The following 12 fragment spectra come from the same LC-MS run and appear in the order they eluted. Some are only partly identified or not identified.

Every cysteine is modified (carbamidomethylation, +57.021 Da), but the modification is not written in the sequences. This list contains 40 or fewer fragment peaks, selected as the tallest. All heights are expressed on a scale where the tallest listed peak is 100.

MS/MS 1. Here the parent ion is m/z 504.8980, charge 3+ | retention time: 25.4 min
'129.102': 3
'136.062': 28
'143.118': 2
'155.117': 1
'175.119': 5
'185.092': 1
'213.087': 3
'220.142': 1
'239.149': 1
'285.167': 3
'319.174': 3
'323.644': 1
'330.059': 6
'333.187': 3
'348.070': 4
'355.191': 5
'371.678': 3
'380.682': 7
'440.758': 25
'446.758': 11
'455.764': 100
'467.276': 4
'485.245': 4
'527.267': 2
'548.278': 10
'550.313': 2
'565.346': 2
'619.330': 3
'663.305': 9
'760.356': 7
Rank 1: RQSLTS[+79.9663]PDSQSAR
Reliability: 50%
Other candidates: RQS[+79.9663]LTSPDSQSAR, 40%; RQSLT[+79.9663]SPDSQSAR, 10%
Protein's organism: Homo sapiens
Marked peaks, taking the likeliest candidate:
'129.102': 3 (none)
'136.062': 28 (none)
'143.118': 2 (none)
'155.117': 1 (none)
'175.119': 5 (y1)
'185.092': 1 (none)
'213.087': 3 (none)
'220.142': 1 (none)
'239.149': 1 (none)
'285.167': 3 (b2)
'319.174': 3 (none)
'323.644': 1 (y6-NH3^2+)
'330.059': 6 (none)
'333.187': 3 (y3)
'348.070': 4 (none)
'355.191': 5 (none)
'371.678': 3 (y7-H2O^2+)
'380.682': 7 (y7^2+)
'440.758': 25 (none)
'446.758': 11 (none)
'455.764': 100 (none)
'467.276': 4 (b4-H2O)
'485.245': 4 (none)
'527.267': 2 (none)
'548.278': 10 (y5)
'550.313': 2 (none)
'565.346': 2 (none)
'619.330': 3 (none)
'663.305': 9 (y6)
'760.356': 7 (y7)

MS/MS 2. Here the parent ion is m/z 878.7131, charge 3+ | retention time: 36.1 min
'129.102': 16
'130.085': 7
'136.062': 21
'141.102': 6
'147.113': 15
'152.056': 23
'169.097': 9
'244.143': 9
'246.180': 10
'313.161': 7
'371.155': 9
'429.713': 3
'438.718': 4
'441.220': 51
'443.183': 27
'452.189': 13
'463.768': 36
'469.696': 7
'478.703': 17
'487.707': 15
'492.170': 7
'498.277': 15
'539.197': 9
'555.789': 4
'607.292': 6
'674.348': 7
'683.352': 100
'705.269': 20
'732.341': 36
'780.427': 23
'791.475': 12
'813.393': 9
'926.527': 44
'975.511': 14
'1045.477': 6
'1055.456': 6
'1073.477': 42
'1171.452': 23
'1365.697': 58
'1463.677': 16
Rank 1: RSS[+79.9663]QPS[+79.9663]PTAVPASDS[+79.9663]PPTKQEVK
Reliability: 55%
Other candidates: RS[+79.9663]SQPS[+79.9663]PTAVPASDS[+79.9663]PPTKQEVK, 30%; RSS[+79.9663]QPSPT[+79.9663]AVPASDS[+79.9663]PPTKQEVK, 5%
Protein's organism: Homo sapiens
Marked peaks, taking the likeliest candidate:
'129.102': 16 (y1-H2O)
'130.085': 7 (y1-NH3)
'136.062': 21 (none)
'141.102': 6 (int(PA-CO))
'147.113': 15 (y1)
'152.056': 23 (none)
'169.097': 9 (int(PA))
'244.143': 9 (none)
'246.180': 10 (y2)
'313.161': 7 (b3-H3PO4)
'371.155': 9 (int(PASD))
'429.713': 3 (none)
'438.718': 4 (none)
'441.220': 51 (b4-H3PO4)
'443.183': 27 (none)
'452.189': 13 (b8-H3PO4^2+)
'463.768': 36 (y8^2+)
'469.696': 7 (none)
'478.703': 17 (none)
'487.707': 15 (b9-H3PO4^2+)
'492.170': 7 (b8-H2O^2+)
'498.277': 15 (y9-H3PO4^2+)
'539.197': 9 (b4)
'555.789': 4 (y10-H3PO4^2+)
'607.292': 6 (none)
'674.348': 7 (none)
'683.352': 100 (y13-H3PO4^2+)
'705.269': 20 (b6-H3PO4)
'732.341': 36 (y13^2+)
'780.427': 23 (none)
'791.475': 12 (none)
'813.393': 9 (none)
'926.527': 44 (y8)
'975.511': 14 (none)
'1045.477': 6 (none)
'1055.456': 6 (none)
'1073.477': 42 (b10-H3PO4)
'1171.452': 23 (b10)
'1365.697': 58 (y13-H3PO4)
'1463.677': 16 (y13)

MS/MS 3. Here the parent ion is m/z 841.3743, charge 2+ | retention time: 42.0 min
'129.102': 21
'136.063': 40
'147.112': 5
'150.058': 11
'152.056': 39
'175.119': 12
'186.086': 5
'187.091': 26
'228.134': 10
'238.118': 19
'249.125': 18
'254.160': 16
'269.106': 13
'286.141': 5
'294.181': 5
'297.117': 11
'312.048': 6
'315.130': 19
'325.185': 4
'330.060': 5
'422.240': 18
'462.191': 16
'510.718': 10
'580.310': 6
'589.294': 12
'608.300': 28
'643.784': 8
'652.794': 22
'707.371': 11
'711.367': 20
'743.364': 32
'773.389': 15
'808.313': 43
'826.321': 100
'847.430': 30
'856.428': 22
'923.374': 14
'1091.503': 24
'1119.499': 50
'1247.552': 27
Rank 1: RPQY[+79.9663]SNPPVQGEVM
Reliability: 99%
Mods: phosphorylation on Y4; Calculated monoisotopic mass: 1680.7331 Da; Error: +0.6 ppm; Backbone bonds with an ion: 9 of 13; Protein's organism: Homo sapiens
Marked peaks:
'129.102': 21 (none)
'136.063': 40 (none)
'147.112': 5 (none)
'150.058': 11 (y1)
'152.056': 39 (none)
'175.119': 12 (none)
'186.086': 5 (int(QG))
'187.091': 26 (none)
'228.134': 10 (int(VQ))
'238.118': 19 (none)
'249.125': 18 (y2)
'254.160': 16 (b2)
'269.106': 13 (none)
'286.141': 5 (int(GEV))
'294.181': 5 (int(PPV))
'297.117': 11 (int(QGE-H2O))
'312.048': 6 (none)
'315.130': 19 (int(QGE))
'325.185': 4 (int(PVQ))
'330.060': 5 (none)
'422.240': 18 (int(PPVQ))
'462.191': 16 (b7^2+)
'510.718': 10 (b8^2+)
'580.310': 6 (none)
'589.294': 12 (none)
'608.300': 28 (int(PPVQGE))
'643.784': 8 (b11-H2O^2+)
'652.794': 22 (b11^2+)
'707.371': 11 (none)
'711.367': 20 (none)
'743.364': 32 (none)
'773.389': 15 (none)
'808.313': 43 (b6-H2O)
'826.321': 100 (b6)
'847.430': 30 (none)
'856.428': 22 (y8)
'923.374': 14 (b7)
'1091.503': 24 (a9)
'1119.499': 50 (b9)
'1247.552': 27 (b10)

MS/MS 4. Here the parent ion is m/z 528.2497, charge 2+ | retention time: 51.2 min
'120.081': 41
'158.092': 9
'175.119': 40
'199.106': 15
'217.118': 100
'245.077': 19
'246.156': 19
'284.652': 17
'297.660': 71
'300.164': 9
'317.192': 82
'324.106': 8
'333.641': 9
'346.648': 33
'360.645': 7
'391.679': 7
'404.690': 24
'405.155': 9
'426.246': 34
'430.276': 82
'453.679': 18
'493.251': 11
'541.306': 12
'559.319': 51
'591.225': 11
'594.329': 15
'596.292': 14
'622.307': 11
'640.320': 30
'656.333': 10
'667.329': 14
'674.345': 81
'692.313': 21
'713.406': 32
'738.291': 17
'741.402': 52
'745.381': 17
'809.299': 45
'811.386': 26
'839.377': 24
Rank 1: S[+79.9663]RSLPAFPT
Reliability: 80%
Other candidates: SRS[+79.9663]LPAFPT, 20%
Protein's organism: Homo sapiens
Marked peaks, taking the likeliest candidate:
'120.081': 41 (Imm-F)
'158.092': 9 (none)
'175.119': 40 (none)
'199.106': 15 (y2-H2O)
'217.118': 100 (y2)
'245.077': 19 (none)
'246.156': 19 (none)
'284.652': 17 (none)
'297.660': 71 (none)
'300.164': 9 (none)
'317.192': 82 (none)
'324.106': 8 (b2)
'333.641': 9 (none)
'346.648': 33 (none)
'360.645': 7 (none)
'391.679': 7 (none)
'404.690': 24 (none)
'405.155': 9 (none)
'426.246': 34 (b4-H3PO4)
'430.276': 82 (none)
'453.679': 18 (none)
'493.251': 11 (none)
'541.306': 12 (none)
'559.319': 51 (none)
'591.225': 11 (none)
'594.329': 15 (b6-H3PO4)
'596.292': 14 (none)
'622.307': 11 (none)
'640.320': 30 (none)
'656.333': 10 (none)
'667.329': 14 (none)
'674.345': 81 (none)
'692.313': 21 (b6)
'713.406': 32 (none)
'738.291': 17 (none)
'741.402': 52 (b7-H3PO4)
'745.381': 17 (none)
'809.299': 45 (none)
'811.386': 26 (a7)
'839.377': 24 (b7)

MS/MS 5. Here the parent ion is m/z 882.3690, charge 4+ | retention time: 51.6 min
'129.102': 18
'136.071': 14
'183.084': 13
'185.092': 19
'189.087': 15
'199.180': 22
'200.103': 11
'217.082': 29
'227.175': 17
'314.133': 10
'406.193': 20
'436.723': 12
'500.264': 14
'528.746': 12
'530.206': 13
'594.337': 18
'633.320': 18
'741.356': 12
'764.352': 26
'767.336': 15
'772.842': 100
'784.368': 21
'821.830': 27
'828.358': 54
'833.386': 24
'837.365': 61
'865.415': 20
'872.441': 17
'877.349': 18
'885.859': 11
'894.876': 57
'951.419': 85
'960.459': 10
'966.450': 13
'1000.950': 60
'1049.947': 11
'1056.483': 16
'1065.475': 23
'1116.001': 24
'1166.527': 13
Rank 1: LLAQY[+79.9663]ADVTDEEDEADEKDDSGATTMNIGSDK
Reliability: 40%
Other candidates: LLAQYADVT[+79.9663]DEEDEADEKDDSGATTMNIGSDK, 15%; LLAQYADVTDEEDEADEKDDS[+79.9663]GATTMNIGSDK, 5%; another sequence or form, 40%
Marked peaks, taking the likeliest candidate:
'129.102': 18 (y1-H2O)
'136.071': 14 (none)
'183.084': 13 (none)
'185.092': 19 (none)
'189.087': 15 (none)
'199.180': 22 (a2)
'200.103': 11 (none)
'217.082': 29 (none)
'227.175': 17 (b2)
'314.133': 10 (none)
'406.193': 20 (y4)
'436.723': 12 (none)
'500.264': 14 (none)
'528.746': 12 (none)
'530.206': 13 (none)
'594.337': 18 (none)
'633.320': 18 (y6)
'741.356': 12 (none)
'764.352': 26 (y7)
'767.336': 15 (none)
'772.842': 100 (none)
'784.368': 21 (none)
'821.830': 27 (none)
'828.358': 54 (none)
'833.386': 24 (none)
'837.365': 61 (b7-H2O)
'865.415': 20 (y8)
'872.441': 17 (none)
'877.349': 18 (none)
'885.859': 11 (none)
'894.876': 57 (none)
'951.419': 85 (none)
'960.459': 10 (none)
'966.450': 13 (y9)
'1000.950': 60 (none)
'1049.947': 11 (y20^2+)
'1056.483': 16 (none)
'1065.475': 23 (none)
'1116.001': 24 (none)
'1166.527': 13 (none)

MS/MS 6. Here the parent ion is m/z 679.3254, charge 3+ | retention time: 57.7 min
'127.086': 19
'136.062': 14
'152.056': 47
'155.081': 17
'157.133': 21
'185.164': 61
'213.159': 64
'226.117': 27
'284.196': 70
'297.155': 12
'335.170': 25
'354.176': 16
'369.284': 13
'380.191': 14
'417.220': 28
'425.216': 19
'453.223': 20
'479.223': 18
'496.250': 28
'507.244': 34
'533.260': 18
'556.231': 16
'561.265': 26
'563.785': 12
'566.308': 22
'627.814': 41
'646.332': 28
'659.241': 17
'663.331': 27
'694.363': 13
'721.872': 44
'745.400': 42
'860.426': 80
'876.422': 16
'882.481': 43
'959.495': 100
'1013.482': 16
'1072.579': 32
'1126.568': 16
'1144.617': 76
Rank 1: GPQAAAPPAS[+79.9663]PEPFAHIQAV
Reliability: 90%
Mods: phosphorylation on S10; Calculated monoisotopic mass: 2034.9564 Da; Error: -1.0 ppm; Backbone bonds with an ion: 5 of 19; Protein's organism: Homo sapiens
Marked peaks:
'127.086': 19 (a2)
'136.062': 14 (none)
'152.056': 47 (none)
'155.081': 17 (b2)
'157.133': 21 (none)
'185.164': 61 (none)
'213.159': 64 (none)
'226.117': 27 (none)
'284.196': 70 (none)
'297.155': 12 (none)
'335.170': 25 (none)
'354.176': 16 (b4)
'369.284': 13 (none)
'380.191': 14 (none)
'417.220': 28 (none)
'425.216': 19 (b5)
'453.223': 20 (none)
'479.223': 18 (b6-NH3)
'496.250': 28 (b6)
'507.244': 34 (none)
'533.260': 18 (none)
'556.231': 16 (none)
'561.265': 26 (none)
'563.785': 12 (none)
'566.308': 22 (none)
'627.814': 41 (none)
'646.332': 28 (none)
'659.241': 17 (none)
'663.331': 27 (none)
'694.363': 13 (none)
'721.872': 44 (y14-H3PO4^2+)
'745.400': 42 (none)
'860.426': 80 (none)
'876.422': 16 (none)
'882.481': 43 (y8)
'959.495': 100 (none)
'1013.482': 16 (none)
'1072.579': 32 (none)
'1126.568': 16 (none)
'1144.617': 76 (none)

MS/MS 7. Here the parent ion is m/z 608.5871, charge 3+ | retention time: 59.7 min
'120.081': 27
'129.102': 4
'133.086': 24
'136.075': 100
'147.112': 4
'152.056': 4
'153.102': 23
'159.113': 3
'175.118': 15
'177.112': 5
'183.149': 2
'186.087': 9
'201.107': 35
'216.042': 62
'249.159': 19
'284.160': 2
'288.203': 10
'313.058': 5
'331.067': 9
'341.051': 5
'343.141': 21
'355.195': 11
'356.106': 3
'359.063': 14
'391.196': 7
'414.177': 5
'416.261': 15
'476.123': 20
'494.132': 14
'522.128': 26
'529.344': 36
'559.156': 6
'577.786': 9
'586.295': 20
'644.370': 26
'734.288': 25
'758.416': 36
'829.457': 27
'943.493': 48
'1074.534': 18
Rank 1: Y[+79.9663]DYMPMNANDLQLR
Reliability: 90%
Other candidates: YDY[+79.9663]MPMNANDLQLR, 10%
Mods: phosphorylation on Y1; Calculated monoisotopic mass: 1822.7420 Da; Error: -1.4 ppm; Backbone bonds with an ion: 12 of 13; Protein's organism: Homo sapiens
Marked peaks, taking the likeliest candidate:
'120.081': 27 (none)
'129.102': 4 (none)
'133.086': 24 (none)
'136.075': 100 (Imm-Y)
'147.112': 4 (none)
'152.056': 4 (none)
'153.102': 23 (none)
'159.113': 3 (none)
'175.118': 15 (y1)
'177.112': 5 (none)
'183.149': 2 (none)
'186.087': 9 (int(NA))
'201.107': 35 (none)
'216.042': 62 (a1)
'249.159': 19 (none)
'284.160': 2 (none)
'288.203': 10 (y2)
'313.058': 5 (none)
'331.067': 9 (a2)
'341.051': 5 (b2-H2O)
'343.141': 21 (int(PMN))
'355.195': 11 (none)
'356.106': 3 (none)
'359.063': 14 (b2)
'391.196': 7 (none)
'414.177': 5 (int(PMNA))
'416.261': 15 (y3)
'476.123': 20 (none)
'494.132': 14 (a3)
'522.128': 26 (b3)
'529.344': 36 (y4)
'559.156': 6 (none)
'577.786': 9 (y10-NH3^2+)
'586.295': 20 (y10^2+)
'644.370': 26 (y5)
'734.288': 25 (none)
'758.416': 36 (y6)
'829.457': 27 (y7)
'943.493': 48 (y8)
'1074.534': 18 (y9)

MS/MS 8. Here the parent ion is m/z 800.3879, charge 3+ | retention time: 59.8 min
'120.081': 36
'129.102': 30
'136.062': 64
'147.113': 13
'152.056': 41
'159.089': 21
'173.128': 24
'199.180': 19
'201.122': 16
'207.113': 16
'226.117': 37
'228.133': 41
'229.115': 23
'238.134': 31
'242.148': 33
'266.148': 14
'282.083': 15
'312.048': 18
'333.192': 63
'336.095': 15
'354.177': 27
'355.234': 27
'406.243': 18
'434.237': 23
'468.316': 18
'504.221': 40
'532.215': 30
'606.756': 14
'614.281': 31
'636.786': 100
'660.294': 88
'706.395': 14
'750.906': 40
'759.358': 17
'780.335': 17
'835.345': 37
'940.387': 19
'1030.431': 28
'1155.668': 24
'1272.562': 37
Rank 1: VILQLQPAS[+79.9663]PPQQCVPDDWK
Reliability: 85%
Other candidates: another sequence or form, 15%
Mods: phosphorylation on S9; Calculated monoisotopic mass: 2398.1392 Da; Error: +1.1 ppm; Backbone bonds with an ion: 5 of 19; Protein's organism: Homo sapiens
Marked peaks:
'120.081': 36 (none)
'129.102': 30 (y1-H2O)
'136.062': 64 (none)
'147.113': 13 (y1)
'152.056': 41 (none)
'159.089': 21 (Imm-W)
'173.128': 24 (none)
'199.180': 19 (none)
'201.122': 16 (none)
'207.113': 16 (none)
'226.117': 37 (none)
'228.133': 41 (none)
'229.115': 23 (none)
'238.134': 31 (none)
'242.148': 33 (none)
'266.148': 14 (none)
'282.083': 15 (none)
'312.048': 18 (none)
'333.192': 63 (y2)
'336.095': 15 (int(PAS[+79.9663]))
'354.177': 27 (int(PQQ))
'355.234': 27 (int(ILQ))
'406.243': 18 (none)
'434.237': 23 (none)
'468.316': 18 (int(ILQL))
'504.221': 40 (none)
'532.215': 30 (none)
'606.756': 14 (none)
'614.281': 31 (none)
'636.786': 100 (y10^2+)
'660.294': 88 (y5)
'706.395': 14 (none)
'750.906': 40 (none)
'759.358': 17 (y6)
'780.335': 17 (none)
'835.345': 37 (none)
'940.387': 19 (none)
'1030.431': 28 (y8-NH3)
'1155.668': 24 (none)
'1272.562': 37 (y10)

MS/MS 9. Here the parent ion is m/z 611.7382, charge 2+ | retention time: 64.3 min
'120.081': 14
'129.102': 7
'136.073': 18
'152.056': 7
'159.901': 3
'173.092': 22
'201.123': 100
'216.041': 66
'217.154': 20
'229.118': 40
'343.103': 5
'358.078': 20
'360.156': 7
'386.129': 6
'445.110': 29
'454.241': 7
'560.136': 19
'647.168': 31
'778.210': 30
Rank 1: DIMSDS[+79.9663]NYVV
Reliability: 20%
Other candidates: DIMSDSNY[+79.9663]VV, 20%; DIMS[+79.9663]DSNYVV, 10%; another sequence or form, 50%
Marked peaks, taking the likeliest candidate:
'120.081': 14 (none)
'129.102': 7 (none)
'136.073': 18 (Imm-Y)
'152.056': 7 (none)
'159.901': 3 (none)
'173.092': 22 (none)
'201.123': 100 (a2)
'216.041': 66 (none)
'217.154': 20 (y2)
'229.118': 40 (b2)
'343.103': 5 (none)
'358.078': 20 (none)
'360.156': 7 (b3)
'386.129': 6 (none)
'445.110': 29 (int(S[+79.9663]NY))
'454.241': 7 (none)
'560.136': 19 (int(DS[+79.9663]NY))
'647.168': 31 (none)
'778.210': 30 (none)

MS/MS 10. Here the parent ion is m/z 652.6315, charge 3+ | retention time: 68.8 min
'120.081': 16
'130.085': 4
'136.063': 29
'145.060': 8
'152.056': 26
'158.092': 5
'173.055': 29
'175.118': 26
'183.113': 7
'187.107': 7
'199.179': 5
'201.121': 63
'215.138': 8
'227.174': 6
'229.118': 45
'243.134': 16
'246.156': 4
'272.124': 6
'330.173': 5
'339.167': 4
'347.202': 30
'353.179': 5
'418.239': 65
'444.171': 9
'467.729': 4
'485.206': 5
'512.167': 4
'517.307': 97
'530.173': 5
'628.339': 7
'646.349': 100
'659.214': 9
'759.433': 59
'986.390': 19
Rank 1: DLVTDS[+79.9663]DEEILEVATAR
Reliability: 65%
Other candidates: DLVT[+79.9663]DSDEEILEVATAR, 35%
Protein's organism: Homo sapiens
Marked peaks, taking the likeliest candidate:
'120.081': 16 (none)
'130.085': 4 (none)
'136.063': 29 (none)
'145.060': 8 (none)
'152.056': 26 (none)
'158.092': 5 (y1-NH3)
'173.055': 29 (none)
'175.118': 26 (y1)
'183.113': 7 (none)
'187.107': 7 (none)
'199.179': 5 (int(IL-CO))
'201.121': 63 (a2)
'215.138': 8 (int(EI-CO))
'227.174': 6 (int(IL))
'229.118': 45 (b2)
'243.134': 16 (int(EI))
'246.156': 4 (y2)
'272.124': 6 (none)
'330.173': 5 (y3-NH3)
'339.167': 4 (none)
'347.202': 30 (y3)
'353.179': 5 (none)
'418.239': 65 (y4)
'444.171': 9 (none)
'467.729': 4 (none)
'485.206': 5 (none)
'512.167': 4 (none)
'517.307': 97 (y5)
'530.173': 5 (none)
'628.339': 7 (y6-H2O)
'646.349': 100 (y6)
'659.214': 9 (none)
'759.433': 59 (y7)
'986.390': 19 (b9-H3PO4)

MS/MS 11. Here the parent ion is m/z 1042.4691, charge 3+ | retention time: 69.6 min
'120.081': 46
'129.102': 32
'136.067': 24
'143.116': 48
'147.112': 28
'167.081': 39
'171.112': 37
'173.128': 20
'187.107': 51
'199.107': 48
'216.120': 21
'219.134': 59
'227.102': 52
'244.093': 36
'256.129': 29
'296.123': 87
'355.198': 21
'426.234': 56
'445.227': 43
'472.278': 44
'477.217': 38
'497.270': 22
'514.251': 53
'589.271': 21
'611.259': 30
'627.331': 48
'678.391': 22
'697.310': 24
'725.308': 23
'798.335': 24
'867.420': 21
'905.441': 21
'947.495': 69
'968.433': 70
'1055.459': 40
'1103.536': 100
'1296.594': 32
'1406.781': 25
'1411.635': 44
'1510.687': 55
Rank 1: GISEDSHLESLQDVGQSAAPTFMIS[+79.9663]PETV
Reliability: 90%
Mods: phosphorylation on S25; Calculated monoisotopic mass: 3124.3948 Da; Error: -3.0 ppm; Backbone bonds with an ion: 9 of 28; Protein's organism: Homo sapiens
Marked peaks:
'120.081': 46 (Imm-F)
'129.102': 32 (none)
'136.067': 24 (none)
'143.116': 48 (a2)
'147.112': 28 (none)
'167.081': 39 (none)
'171.112': 37 (b2)
'173.128': 20 (none)
'187.107': 51 (none)
'199.107': 48 (int(PT))
'216.120': 21 (none)
'219.134': 59 (y2)
'227.102': 52 (int(PE))
'244.093': 36 (int(QD))
'256.129': 29 (none)
'296.123': 87 (none)
'355.198': 21 (none)
'426.234': 56 (none)
'445.227': 43 (y4)
'472.278': 44 (none)
'477.217': 38 (int(PTFM))
'497.270': 22 (none)
'514.251': 53 (y5-H3PO4)
'589.271': 21 (none)
'611.259': 30 (none)
'627.331': 48 (y6-H3PO4)
'678.391': 22 (none)
'697.310': 24 (b13-H2O^2+)
'725.308': 23 (y6)
'798.335': 24 (none)
'867.420': 21 (none)
'905.441': 21 (y8-H3PO4)
'947.495': 69 (none)
'968.433': 70 (b9)
'1055.459': 40 (b10)
'1103.536': 100 (y10-H3PO4)
'1296.594': 32 (b12)
'1406.781': 25 (none)
'1411.635': 44 (b13)
'1510.687': 55 (b14)

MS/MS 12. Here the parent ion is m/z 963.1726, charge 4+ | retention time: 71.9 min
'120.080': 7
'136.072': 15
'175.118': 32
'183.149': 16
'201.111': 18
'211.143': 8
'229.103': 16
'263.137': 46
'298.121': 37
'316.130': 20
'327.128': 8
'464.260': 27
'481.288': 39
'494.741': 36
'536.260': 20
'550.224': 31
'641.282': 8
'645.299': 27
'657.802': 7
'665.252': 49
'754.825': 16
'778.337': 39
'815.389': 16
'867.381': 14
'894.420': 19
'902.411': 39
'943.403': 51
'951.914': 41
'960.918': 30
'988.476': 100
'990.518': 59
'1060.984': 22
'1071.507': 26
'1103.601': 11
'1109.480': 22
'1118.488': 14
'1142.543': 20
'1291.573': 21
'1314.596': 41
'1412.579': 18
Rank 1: QRLT[+79.9663]PRPSPS[+79.9663]PMIESTPMSIAGDAT[+79.9663]PLLDEMDR
Reliability: 35%
Other candidates: QRLT[+79.9663]PRPS[+79.9663]PSPMIESTPMSIAGDAT[+79.9663]PLLDEMDR, 25%; another sequence or form, 40%
Marked peaks, taking the likeliest candidate:
'120.080': 7 (none)
'136.072': 15 (none)
'175.118': 32 (y1)
'183.149': 16 (int(PL-CO))
'201.111': 18 (none)
'211.143': 8 (int(PL))
'229.103': 16 (none)
'263.137': 46 (none)
'298.121': 37 (int(PMS-H2O))
'316.130': 20 (int(PMS))
'327.128': 8 (none)
'464.260': 27 (none)
'481.288': 39 (b4-H3PO4)
'494.741': 36 (y8^2+)
'536.260': 20 (y9-H3PO4^2+)
'550.224': 31 (y4)
'641.282': 8 (none)
'645.299': 27 (none)
'657.802': 7 (y12-H3PO4^2+)
'665.252': 49 (y5)
'754.825': 16 (b12^2+)
'778.337': 39 (y6)
'815.389': 16 (b6-NH3)
'867.381': 14 (b14-NH3^2+)
'894.420': 19 (none)
'902.411': 39 (none)
'943.403': 51 (none)
'951.914': 41 (none)
'960.918': 30 (b16-H2O^2+)
'988.476': 100 (y8)
'990.518': 59 (none)
'1060.984': 22 (none)
'1071.507': 26 (y9-H3PO4)
'1103.601': 11 (none)
'1109.480': 22 (none)
'1118.488': 14 (b19-H2O^2+)
'1142.543': 20 (y10-H3PO4)
'1291.573': 21 (none)
'1314.596': 41 (y12-H3PO4)
'1412.579': 18 (y12)

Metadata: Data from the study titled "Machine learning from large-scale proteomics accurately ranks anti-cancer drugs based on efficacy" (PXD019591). Taxonomy: Homo sapiens. Conditions of this sample: material: cancer cell line. Proteins were digested with trypsin. Instrument of acquisition: Q Exactive Plus.